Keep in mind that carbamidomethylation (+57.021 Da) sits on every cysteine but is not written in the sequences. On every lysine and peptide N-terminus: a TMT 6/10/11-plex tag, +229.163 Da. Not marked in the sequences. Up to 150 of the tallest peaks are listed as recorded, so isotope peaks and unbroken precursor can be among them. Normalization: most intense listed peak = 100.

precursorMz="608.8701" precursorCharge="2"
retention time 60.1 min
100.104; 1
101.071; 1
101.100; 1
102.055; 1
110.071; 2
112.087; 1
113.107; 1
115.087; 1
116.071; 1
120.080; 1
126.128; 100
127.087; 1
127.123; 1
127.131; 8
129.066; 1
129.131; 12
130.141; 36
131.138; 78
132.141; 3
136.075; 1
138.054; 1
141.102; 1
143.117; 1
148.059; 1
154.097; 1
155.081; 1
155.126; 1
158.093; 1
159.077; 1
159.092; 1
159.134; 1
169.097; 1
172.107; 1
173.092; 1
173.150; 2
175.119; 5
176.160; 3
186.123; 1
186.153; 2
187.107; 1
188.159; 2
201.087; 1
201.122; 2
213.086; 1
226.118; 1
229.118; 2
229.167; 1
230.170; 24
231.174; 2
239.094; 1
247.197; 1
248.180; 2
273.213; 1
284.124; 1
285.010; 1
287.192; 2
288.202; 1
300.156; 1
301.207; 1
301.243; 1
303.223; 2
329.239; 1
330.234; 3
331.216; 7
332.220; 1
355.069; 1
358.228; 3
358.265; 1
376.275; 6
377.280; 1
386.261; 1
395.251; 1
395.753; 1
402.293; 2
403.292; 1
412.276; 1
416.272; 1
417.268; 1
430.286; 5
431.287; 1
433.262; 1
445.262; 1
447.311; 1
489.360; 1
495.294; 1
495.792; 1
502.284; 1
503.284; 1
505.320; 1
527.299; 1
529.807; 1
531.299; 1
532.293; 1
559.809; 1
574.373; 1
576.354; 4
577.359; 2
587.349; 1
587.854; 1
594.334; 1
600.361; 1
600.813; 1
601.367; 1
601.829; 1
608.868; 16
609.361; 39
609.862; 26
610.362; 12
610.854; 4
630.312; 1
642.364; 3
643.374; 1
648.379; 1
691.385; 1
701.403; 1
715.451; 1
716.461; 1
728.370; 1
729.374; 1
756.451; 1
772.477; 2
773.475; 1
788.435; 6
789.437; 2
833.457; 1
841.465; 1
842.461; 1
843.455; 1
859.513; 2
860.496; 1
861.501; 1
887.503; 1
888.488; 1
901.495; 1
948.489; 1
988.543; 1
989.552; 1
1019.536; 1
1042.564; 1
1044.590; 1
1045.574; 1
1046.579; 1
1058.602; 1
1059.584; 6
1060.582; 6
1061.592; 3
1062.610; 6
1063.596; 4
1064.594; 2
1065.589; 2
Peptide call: QSGPELK (uncertain)
Measured neutral mass: 1215.726 Da
Fragment annotation: 376.275 (y1), 489.360 (y2), 715.451 (y4), 772.477 (y5), 859.513 (y6), 358.228 (b1), 445.262 (b2), 502.284 (b3), 728.370 (b5), 841.465 (b6), 358.265 (y1-H2O), 330.234 (a1), 417.268 (a2), 600.361 (precursor-NH3(2+)), 608.868 (precursor(2+)), 101.071 (imm. Q), 102.055 (imm. E), 230.170 (cleaved tag), 126.128 (reporter ion), 127.123 (reporter ion), 127.131 (reporter ion), 129.131 (reporter ion), 130.141 (reporter ion), 131.138 (reporter ion), 132.141 (reporter ion+i), 231.174 (cleaved tag+i), 377.280 (y1+i), 503.284 (b3+i), 729.374 (b5+i), 773.475 (y5+i)

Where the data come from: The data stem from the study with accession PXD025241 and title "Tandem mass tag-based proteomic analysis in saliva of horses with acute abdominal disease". The sample material stems from Equus caballus. Experimental condition: material: saliva; mixed conditions: acute abdominal disease and healthy horses with pooled internal standard. The proteins had been digested by trypsin. These spectra were measured on Q Exactive Plus.